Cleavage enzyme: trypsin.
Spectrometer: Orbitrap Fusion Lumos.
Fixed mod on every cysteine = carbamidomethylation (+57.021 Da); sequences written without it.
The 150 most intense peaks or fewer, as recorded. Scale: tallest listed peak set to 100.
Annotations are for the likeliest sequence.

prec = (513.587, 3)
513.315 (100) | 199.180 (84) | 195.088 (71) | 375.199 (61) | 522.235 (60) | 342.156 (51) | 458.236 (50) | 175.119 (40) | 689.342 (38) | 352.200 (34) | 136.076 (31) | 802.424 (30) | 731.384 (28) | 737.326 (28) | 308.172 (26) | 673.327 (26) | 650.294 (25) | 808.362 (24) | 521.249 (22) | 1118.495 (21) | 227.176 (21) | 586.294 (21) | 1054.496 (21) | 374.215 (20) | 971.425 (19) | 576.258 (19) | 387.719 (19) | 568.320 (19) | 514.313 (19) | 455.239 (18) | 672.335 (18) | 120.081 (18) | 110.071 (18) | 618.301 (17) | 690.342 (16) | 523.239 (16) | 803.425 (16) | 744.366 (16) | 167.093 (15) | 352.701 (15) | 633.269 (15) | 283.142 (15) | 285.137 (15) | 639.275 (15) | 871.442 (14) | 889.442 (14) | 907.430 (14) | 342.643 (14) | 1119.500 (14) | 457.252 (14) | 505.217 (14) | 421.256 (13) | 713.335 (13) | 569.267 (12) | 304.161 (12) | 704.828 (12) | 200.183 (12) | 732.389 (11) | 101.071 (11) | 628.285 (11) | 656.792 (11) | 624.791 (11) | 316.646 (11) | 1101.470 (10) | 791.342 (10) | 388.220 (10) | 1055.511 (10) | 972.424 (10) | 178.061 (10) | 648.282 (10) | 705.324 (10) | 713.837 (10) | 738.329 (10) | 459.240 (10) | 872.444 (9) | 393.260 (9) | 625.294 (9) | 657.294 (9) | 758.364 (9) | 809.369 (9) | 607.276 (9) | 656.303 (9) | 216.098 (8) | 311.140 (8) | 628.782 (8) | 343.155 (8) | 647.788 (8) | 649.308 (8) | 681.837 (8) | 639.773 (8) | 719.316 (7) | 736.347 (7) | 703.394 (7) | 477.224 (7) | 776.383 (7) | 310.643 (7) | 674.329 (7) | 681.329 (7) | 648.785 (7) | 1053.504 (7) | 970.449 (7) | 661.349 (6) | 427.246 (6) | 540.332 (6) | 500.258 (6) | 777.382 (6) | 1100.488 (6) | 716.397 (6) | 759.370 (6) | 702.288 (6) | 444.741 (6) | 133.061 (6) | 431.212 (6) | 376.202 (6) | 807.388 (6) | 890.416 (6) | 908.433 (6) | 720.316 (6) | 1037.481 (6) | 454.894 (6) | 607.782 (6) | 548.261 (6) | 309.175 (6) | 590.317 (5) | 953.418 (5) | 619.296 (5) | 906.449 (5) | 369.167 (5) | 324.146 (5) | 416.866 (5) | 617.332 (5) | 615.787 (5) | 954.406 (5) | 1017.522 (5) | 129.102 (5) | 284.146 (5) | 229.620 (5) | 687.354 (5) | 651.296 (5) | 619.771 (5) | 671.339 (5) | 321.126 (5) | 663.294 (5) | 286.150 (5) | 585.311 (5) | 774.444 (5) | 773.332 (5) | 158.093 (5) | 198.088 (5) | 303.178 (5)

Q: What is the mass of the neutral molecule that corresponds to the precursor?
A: 1537.739 Da, from (m/z − 1.00728) × 3.

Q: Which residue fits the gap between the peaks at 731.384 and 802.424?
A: The difference is 71.040, which corresponds to alanine (A), residue mass 71.037.

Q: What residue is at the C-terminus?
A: It is arginine (R).

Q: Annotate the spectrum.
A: 199.180 = a2, 195.088 = internal GH, 375.199 = y3, 522.235 = y4, 342.156 = internal GHF, 458.236 = y4-CH4SO, 175.119 = y1, 136.076 = imm Y, 802.424 = b7, 731.384 = b6, 737.326 = y6, 308.172 = internal IGH, 673.327 = y6-CH4SO, 650.294 = y5, 808.362 = y7, 1118.495 = y9, 227.176 = b2, 586.294 = y5-CH4SO, 1054.496 = y9-CH4SO, 971.425 = y8, 568.320 = b5, 455.239 = internal IGHF, 120.081 = imm F, 110.071 = imm H, 618.301 = b11++, 523.239 = y4 iso1, 803.425 = b7 iso1, 744.366 = y7-CH4SO, 167.093 = internal GH-CO, 633.269 = y5-NH3, 283.142 = internal FY-CO, 285.137 = internal HF, 871.442 = b8-H2O, 907.430 = y8-CH4SO, 1119.500 = y9 iso1, 505.217 = internal GHFY, 421.256 = b4, 713.335 = y12++, 304.161 = y2, 200.183 = a2 iso1, 732.389 = b6 iso1, 101.071 = imm Q, 628.285 = y10++, 656.792 = y11++, 624.791 = y11-CH4SO++, 1101.470 = y9-NH3, 791.342 = y7-NH3, 972.424 = y8 iso1, 648.282 = y11-NH3++, 713.837 = y12++ iso1, 738.329 = y6 iso1, 459.240 = y4-CH4SO iso1, 872.444 = b8-H2O iso1, 393.260 = a4, 625.294 = y11-CH4SO++ iso1, 657.294 = y11++ iso1, 809.369 = y7 iso1, 216.098 = internal SQ, 311.140 = internal FY, 628.782 = y10++ iso1, 647.788 = y11-H2O++, 681.837 = y12-CH4SO++ iso1, 719.316 = y6-H2O, 703.394 = a6, 674.329 = y6-CH4SO iso1, 681.329 = y12-CH4SO++, 648.785 = y11-NH3++ iso1, 540.332 = a5, 500.258 = b9-H2O++, 1100.488 = y9-H2O, 376.202 = y3 iso1, 908.433 = y8-CH4SO iso1, 720.316 = y6-H2O iso1, 309.175 = internal IGH iso1, 953.418 = y8-H2O, 369.167 = y6++, 954.406 = y8-NH3, 1017.522 = b9, 284.146 = internal FY-CO iso1, 651.296 = y5 iso1, 619.771 = y10-NH3++, 286.150 = y2-H2O, 158.093 = y1-NH3, 198.088 = internal SQ-H2O

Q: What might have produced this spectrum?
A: IIGHFYASQM[Oxidation]AQ[Deamidated]R (high)